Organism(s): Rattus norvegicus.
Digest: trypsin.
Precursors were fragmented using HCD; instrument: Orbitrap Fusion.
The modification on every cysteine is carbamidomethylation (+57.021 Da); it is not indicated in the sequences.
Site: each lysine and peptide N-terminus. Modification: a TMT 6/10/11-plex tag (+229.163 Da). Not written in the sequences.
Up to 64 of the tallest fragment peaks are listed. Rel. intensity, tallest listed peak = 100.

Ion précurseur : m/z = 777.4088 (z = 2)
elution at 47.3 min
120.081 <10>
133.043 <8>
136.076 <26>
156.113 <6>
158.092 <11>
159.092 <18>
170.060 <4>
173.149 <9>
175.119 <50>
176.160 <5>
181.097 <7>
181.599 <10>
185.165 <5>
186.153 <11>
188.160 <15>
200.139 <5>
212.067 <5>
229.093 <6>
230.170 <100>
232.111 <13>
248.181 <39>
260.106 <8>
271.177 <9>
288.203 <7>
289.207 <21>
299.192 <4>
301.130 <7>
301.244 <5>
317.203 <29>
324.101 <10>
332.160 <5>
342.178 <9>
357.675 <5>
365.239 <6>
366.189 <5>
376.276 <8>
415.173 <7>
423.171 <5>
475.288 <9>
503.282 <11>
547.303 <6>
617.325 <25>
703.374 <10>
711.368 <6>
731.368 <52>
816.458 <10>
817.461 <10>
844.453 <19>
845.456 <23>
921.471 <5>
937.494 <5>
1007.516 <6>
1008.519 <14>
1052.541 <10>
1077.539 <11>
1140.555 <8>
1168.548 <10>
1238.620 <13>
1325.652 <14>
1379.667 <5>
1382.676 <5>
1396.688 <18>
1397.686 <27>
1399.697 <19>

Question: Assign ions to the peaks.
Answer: y1 at 175.119, y2 at 288.203, y4 at 547.303, y7 at 937.494, b1 at 317.203, b2 at 503.282, b3 at 617.325, b4 at 731.368, b5 at 844.453, b6 at 1007.516, y1-NH3 at 158.092, y2-NH3 at 271.177, a1 at 289.207, a2 at 475.288, a4 at 703.374, a5 at 816.458, int NNL at 342.178, int WNN at 415.173, int YCV at 423.171, imm(C(cam)) at 133.043, imm(Y) at 136.076, imm(W) at 159.092, intact tag at 230.170

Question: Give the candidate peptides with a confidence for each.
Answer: SWNNLYCVLR [0.99]

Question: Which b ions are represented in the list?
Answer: b1, b2, b3, b4, b5 and b6.

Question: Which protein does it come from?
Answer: Spectrin beta chain (LOC314251, A6HCB4), residues 2221 to 2230 (other genes whose proteins hold it: 1).